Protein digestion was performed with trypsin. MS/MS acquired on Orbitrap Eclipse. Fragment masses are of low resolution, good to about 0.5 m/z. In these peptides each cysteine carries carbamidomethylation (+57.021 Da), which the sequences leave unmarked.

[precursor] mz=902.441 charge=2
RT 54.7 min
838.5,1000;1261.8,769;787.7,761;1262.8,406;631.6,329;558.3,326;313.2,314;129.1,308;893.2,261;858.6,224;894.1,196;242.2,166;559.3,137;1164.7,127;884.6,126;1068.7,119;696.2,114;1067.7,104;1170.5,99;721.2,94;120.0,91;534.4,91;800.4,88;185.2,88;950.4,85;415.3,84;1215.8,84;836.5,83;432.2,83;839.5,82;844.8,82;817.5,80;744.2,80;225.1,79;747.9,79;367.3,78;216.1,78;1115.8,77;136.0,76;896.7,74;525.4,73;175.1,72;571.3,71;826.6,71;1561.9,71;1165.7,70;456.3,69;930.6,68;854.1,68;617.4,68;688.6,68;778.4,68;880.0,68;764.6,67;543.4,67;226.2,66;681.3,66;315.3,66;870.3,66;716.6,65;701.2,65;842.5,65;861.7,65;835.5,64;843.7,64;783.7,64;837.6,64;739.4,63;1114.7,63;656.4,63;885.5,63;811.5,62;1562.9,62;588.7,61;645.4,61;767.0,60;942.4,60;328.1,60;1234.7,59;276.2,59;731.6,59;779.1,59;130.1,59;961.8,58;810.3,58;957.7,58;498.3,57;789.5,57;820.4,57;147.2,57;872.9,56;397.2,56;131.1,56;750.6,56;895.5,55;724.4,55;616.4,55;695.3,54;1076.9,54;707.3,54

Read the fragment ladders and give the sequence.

The neutral mass of the precursor (m/z 902.441, 2+) is 1802.867 Da.

y series, read from the C-terminus, starting from water plus a proton (19.018):
y1 147.2: +128.2 = K/Q
y3 367.3: +220.1 = possibly G + Y (order not shown)
y4 498.3: +131.0 = M
y5 645.4: +147.1 = F
y6 716.6: +71.2 = A
y7 817.5: +100.9 = T
y8 930.6: +113.1 = L/I
y9 1067.7: +137.1 = H
y10 1164.7: +97.0 = P
y11 1261.8: +97.1 = P
The last y ion falls 542.1 short of MH+, which corresponds to a stretch of undetermined residues

Start at 1.007 (a proton) and follow the b series from the N-terminus:
b? 328.1: +327.1 = a stretch of undetermined residues
b? 415.3: +87.2 = S
b? 543.4: +128.1 = K/Q

Combined: (327.1 Da)S(K/Q)PPHLTAFM(220.1 Da)(K/Q). These steps give only the mass of each gap. Read L as L or I.

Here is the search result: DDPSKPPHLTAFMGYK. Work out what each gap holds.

Gap 327.1 -> DDP (327.107)
Gap 220.1 -> GY (220.085)
The peptide's calculated mass is 1802.866 Da.

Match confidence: 99%
Annotation: 120.0 imm(F), 129.1 y1-H2O, 147.2 y1, 328.1 b3, 367.3 y3, 397.2 b4-H2O, 415.3 b4, 498.3 y4, 534.4 y9^2, 543.4 b5, 631.6 y11^2, 645.4 y5, 716.6 y6, 787.7 y14^2, 800.4 y7-NH3, 817.5 y7, 930.6 y8, 1067.7 y9, 1164.7 y10, 1165.7 y10 iso1, 1261.8 y11, 1262.8 y11 iso1